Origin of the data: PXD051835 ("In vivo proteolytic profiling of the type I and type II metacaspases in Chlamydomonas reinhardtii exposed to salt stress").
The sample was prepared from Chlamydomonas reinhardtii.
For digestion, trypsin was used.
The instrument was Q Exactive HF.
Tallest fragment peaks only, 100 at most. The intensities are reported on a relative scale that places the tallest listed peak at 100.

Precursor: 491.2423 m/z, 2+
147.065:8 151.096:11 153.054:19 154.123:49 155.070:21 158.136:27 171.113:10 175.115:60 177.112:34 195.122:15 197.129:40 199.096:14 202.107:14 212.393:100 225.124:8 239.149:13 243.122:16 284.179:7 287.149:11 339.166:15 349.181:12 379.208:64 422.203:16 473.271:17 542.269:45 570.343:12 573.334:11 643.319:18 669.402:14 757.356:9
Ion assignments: a2 197.129, b2 225.124, b3 339.166, y3 379.208, b4-18 422.203, y4 542.269, y5 643.319, y6 757.356
Assignment: (pyro)-QLNTYGFR
Conf.: confident, 99%
Formula: C45H64N12O13
Monoisotopic mass: 980.4716 Da
Backbone bonds with an ion: 4 of 7
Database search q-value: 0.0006